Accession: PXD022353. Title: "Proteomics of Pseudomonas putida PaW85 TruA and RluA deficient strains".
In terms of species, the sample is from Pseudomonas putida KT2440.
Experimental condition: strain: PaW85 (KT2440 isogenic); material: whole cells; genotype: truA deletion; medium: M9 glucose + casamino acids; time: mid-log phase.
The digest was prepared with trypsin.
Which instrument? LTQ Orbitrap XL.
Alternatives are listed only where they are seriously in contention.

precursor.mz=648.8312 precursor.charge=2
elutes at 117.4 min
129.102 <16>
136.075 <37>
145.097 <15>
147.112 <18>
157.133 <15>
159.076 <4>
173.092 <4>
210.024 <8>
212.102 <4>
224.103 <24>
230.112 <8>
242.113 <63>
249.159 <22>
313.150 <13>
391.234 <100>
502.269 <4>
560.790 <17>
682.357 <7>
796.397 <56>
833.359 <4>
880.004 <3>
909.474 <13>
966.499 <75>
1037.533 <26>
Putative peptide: ASTAGINYQPFK
Estimated confidence: very strong
PTMs: none
Elemental formula: C59H89N15O18
Share of listed intensity explained: 86%
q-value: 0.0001
From protein: Glycine-glutamate dipeptide porin (opdP, Q88PG7)
Position in protein: 235-246
Residues whose order the peaks leave open: A1-S2, Y8-Q9, P10-F11
Identified fragments:
m/z 147.112: y1
m/z 391.234: y3
m/z 682.357: y5
m/z 796.397: y6
m/z 909.474: y7
m/z 966.499: y8
m/z 1037.533: y9
m/z 159.076: b2
m/z 129.102: y1-H2O
m/z 502.269: y4-NH3
m/z 560.790: y10-H2O²⁺
m/z 242.113: b3-H2O
m/z 313.150: b4-H2O
m/z 145.097: TA-CO internal
m/z 173.092: TA internal
m/z 212.102: TAG-H2O internal
m/z 230.112: TAG internal
m/z 136.075: immonium Y